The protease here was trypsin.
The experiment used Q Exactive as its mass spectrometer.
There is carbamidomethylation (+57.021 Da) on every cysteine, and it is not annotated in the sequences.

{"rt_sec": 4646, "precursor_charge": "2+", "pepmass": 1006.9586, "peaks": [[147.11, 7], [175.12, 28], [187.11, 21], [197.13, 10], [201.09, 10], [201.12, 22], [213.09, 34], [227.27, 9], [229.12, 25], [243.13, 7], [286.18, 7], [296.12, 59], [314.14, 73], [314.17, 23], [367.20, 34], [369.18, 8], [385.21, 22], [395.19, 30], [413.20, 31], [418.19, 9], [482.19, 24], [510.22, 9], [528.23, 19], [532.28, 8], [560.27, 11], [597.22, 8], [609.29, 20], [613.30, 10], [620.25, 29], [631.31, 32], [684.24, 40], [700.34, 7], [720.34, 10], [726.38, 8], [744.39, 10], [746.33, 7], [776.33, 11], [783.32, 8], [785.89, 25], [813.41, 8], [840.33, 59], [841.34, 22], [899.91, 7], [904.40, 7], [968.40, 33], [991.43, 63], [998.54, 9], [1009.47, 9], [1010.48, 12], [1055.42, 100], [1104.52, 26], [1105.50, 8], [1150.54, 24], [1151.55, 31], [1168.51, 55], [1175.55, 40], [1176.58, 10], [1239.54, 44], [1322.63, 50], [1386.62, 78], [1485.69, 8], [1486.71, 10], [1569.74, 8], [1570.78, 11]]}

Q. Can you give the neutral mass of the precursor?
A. 2011.903 Da, found by subtracting 1.00728 from the m/z and multiplying the difference by 2.

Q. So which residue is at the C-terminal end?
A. That is arginine (R).

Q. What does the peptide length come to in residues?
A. It contains 18 residues.

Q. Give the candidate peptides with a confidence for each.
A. DVPDTVFALSQGVSDCM[Oxidation]R - probable, 95%

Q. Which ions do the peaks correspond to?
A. 175.12 (y1); 187.11 (a2); 296.12 (int(PDT-H2O)); 314.14 (int(PDT)); 413.20 (int(VPDT)); 418.19 (y3-CH4SO); 482.19 (y3); 510.22 (b5-H2O); 528.23 (b5); 560.27 (int(PDTVF)); 597.22 (y4); 609.29 (b6-H2O); 620.25 (y5-CH4SO); 631.31 (int(PDTVFA)); 684.24 (y5); 776.33 (y7-CH4SO); 783.32 (y6); 840.33 (y7); 899.91 (y16 2+); 968.40 (y8); 991.43 (y9-CH4SO); 1055.42 (y9); 1104.52 (y10-CH4SO); 1168.51 (y10); 1175.55 (y11-CH4SO); 1239.54 (y11); 1386.62 (y12); 1485.69 (y13)

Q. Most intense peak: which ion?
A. Ion y9 is the peak at m/z 1055.42: the last 9 residues (SQGVSDCMR), charge 1+.

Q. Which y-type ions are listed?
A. y1, y3, y4, y5, y6, y7, y8, y9, y10, y11, y12, y13 and y16.